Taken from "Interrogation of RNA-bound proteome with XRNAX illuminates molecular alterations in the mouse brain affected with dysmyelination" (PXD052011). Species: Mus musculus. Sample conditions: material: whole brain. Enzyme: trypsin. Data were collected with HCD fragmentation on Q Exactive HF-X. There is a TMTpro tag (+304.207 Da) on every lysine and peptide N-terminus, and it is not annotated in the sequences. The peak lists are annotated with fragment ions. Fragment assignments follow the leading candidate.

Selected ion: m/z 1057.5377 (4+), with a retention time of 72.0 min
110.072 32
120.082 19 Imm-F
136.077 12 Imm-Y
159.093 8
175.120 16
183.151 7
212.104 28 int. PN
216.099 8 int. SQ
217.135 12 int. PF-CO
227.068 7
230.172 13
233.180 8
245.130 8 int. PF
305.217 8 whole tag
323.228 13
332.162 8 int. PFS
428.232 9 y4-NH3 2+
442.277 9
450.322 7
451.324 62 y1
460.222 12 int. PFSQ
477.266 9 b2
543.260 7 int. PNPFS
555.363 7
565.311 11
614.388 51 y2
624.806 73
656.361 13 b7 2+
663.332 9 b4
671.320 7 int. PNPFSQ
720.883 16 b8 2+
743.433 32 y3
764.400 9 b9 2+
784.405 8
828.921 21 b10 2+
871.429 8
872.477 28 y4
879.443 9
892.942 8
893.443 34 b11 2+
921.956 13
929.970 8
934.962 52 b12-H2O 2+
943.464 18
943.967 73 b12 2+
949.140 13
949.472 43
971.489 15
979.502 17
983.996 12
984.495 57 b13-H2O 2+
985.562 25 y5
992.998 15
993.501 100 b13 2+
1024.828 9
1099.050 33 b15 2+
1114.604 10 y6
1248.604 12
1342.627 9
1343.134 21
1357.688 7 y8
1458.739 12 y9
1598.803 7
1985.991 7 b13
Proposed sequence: GDADTKDESEETVPNPFSQLTDQELEEYK
Assignment confidence: very strong, 99%
Modifications: only the fixed ones | Elemental formula: C164[13C]21H287N37[15N]6O68 | Monoisotopic mass: 4226.0848 Da | Mass error: +8.7 ppm | Bond coverage: 18 of 28 | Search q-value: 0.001 | Organism: Mus musculus | Observed mass: 4226.122 Da | Residues the ladder does not order: G1-D2, A3-D4, T5-D7, P14-N15, P16-L20, D22-Q23